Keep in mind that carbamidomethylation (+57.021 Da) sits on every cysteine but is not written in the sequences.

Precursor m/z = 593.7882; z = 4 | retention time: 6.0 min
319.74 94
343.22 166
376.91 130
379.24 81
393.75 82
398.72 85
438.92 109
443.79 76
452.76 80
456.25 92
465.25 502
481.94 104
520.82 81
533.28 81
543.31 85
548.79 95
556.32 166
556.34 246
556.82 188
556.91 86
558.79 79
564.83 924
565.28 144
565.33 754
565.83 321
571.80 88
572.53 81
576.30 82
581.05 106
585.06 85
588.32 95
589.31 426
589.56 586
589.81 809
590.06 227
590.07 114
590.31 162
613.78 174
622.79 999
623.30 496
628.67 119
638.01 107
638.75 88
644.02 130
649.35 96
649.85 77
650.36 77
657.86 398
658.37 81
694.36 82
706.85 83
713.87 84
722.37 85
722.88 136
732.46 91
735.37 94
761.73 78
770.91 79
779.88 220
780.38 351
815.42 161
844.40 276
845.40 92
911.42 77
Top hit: KRAAEEEDEADPKRQKTENGA [99%]
Modifications: none
Calculated monoisotopic mass: 2371.1364 Da
Precursor mass error: -5.3 ppm
Share of listed intensity explained: 36%
Bond coverage: 7 of 20
Protein match: Parathymosin (PTMS, P20962)
Measured neutral mass: 2371.124 Da
Cleavage: one end was not made by the enzyme
Stretches of unproven order: K1-E6, A10-D11, P12-K13, R14-G20
Peak assignments: 343.22 b6(2+); 465.25 b8(2+); 564.83 y10(2+); 589.56 parent-H2O(4+); 622.79 b11(2+) or y11(2+); 657.86 y12(2+); 722.37 y13(2+); 735.37 b13(2+); 761.73 b20(3+); 770.91 y14-H2O(2+); 779.88 y14(2+); 844.40 y15(2+); 911.42 b8-H2O

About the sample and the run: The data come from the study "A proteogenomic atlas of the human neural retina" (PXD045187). Taxonomy: Homo sapiens. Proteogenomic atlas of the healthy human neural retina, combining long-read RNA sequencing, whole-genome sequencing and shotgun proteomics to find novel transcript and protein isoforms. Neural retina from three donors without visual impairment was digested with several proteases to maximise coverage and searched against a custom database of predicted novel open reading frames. Proteins were subjected to digestion with chymotrypsin. Measured on timsTOF Pro 2. Low-resolution MS/MS; allow 0.5 m/z on fragment masses.